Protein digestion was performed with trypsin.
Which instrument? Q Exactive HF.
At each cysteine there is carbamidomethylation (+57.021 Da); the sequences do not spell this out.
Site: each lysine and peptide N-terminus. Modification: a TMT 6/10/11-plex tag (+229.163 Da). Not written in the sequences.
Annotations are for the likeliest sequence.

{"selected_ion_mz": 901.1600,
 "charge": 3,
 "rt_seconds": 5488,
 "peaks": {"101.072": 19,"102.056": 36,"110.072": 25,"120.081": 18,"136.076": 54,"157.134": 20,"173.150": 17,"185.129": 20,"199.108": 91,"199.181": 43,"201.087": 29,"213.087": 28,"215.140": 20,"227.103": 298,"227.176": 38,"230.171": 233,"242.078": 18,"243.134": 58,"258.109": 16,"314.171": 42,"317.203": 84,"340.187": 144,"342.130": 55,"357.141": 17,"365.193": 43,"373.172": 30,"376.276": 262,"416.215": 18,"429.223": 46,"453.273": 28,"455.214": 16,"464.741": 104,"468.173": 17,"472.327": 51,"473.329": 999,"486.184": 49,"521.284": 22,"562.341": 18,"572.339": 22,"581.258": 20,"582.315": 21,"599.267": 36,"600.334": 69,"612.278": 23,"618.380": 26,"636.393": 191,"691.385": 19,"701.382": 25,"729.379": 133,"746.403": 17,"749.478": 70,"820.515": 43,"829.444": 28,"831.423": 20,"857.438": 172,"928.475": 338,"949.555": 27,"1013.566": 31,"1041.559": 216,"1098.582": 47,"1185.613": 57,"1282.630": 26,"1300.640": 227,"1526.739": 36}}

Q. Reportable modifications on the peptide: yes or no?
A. No modification to report.

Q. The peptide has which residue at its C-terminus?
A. Lysine, K.

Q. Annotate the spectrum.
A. immonium Q = 101.07, immonium E = 102.06, immonium Y = 136.08, int. AI-CO = 157.13, int. AI = 185.13, int. PE-CO = 199.11, int. LL-CO = 199.18, int. EA = 201.09, int. DP = 213.09, int. EL-CO = 215.14, int. PE = 227.10, int. LL = 227.18, intact tag = 230.17, int. EL = 243.13, int. EQ = 258.11, int. LEA = 314.17, b1 = 317.20, int. PEL = 340.19, int. DPE = 342.13, int. GSDP = 357.14, int. IGSD = 373.17, y1 = 376.28, int. PELL = 453.27, int. DPEL = 455.21, y2 = 473.33, a3 = 572.34, int. PELLE = 582.32, b3 = 600.33, int. PWEQA = 612.28, y3-H2O = 618.38, y3 = 636.39, a4 = 701.38, b4 = 729.38, y4 = 749.48, y5 = 820.52, a5 = 829.44, b5 = 857.44, b6 = 928.48, y6 = 949.56, a7 = 1013.57, b7 = 1041.56, b8 = 1098.58, b9 = 1185.61, b10-H2O = 1282.63, b10 = 1300.64, b12 = 1526.74

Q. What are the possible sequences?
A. SPWEQAIGSDPELLEALYPK
ID confidence: 99%

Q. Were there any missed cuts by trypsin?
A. Zero.

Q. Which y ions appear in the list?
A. y1, y2, y3, y4, y5 and y6.

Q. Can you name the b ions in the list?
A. b1, b3, b4, b5, b6, b7, b8, b9, b10 and b12.